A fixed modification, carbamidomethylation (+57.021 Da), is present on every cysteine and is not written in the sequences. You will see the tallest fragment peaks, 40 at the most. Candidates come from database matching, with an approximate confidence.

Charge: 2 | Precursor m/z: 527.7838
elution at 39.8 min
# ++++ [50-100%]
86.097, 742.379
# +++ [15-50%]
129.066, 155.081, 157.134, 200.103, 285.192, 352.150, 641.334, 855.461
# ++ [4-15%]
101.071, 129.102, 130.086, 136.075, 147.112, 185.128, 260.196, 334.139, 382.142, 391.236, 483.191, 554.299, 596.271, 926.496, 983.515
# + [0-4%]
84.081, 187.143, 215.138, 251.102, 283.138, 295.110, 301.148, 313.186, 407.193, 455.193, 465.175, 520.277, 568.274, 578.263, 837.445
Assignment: AGAITSYMIK
Probability: 0.99
Mods: none
Formula: C47H79N11O14S
Theoretical neutral mass: 1053.5529 Da
Intensity explained: 91%
Backbone bonds with an ion: 9 of 9
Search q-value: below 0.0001
Source protein: Protein disulfide-isomerase (SMACR_00384, A0A8S8ZR77)
Protein positions: 115-124
Neutral mass: 1053.553 Da
Residues the ladder does not order: none
Peak annotations:
84.081 Imm-K-NH3
86.097 Imm-L/I
101.071 a2+
129.066 b2+
129.102 y1-H2O+
130.086 y1-NH3+
136.075 Imm-Y
147.112 y1+
157.134 internal AI-CO
185.128 internal AI
187.143 internal IT-CO
200.103 b3+
215.138 internal IT
251.102 internal SY
260.196 y2+
285.192 a4+
295.110 internal YM
313.186 b4+
334.139 internal TSY-H2O
352.150 internal TSY
382.142 internal SYM
391.236 y3+
483.191 internal TSYM
554.299 y4+
641.334 y5+
742.379 y6+
837.445 y7-H2O+
855.461 y7+
926.496 y8+
983.515 y9+

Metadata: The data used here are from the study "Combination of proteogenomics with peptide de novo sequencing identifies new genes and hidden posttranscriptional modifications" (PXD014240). This sample is of Sordaria macrospora origin. Sample conditions: strain: R19027 (wild type); genotype: wild type; genome: PRJNA391581; material: mycelium; time: 7 days; medium: BMM liquid medium; method: trypsin digestion, pH 8. The protease used was trypsin.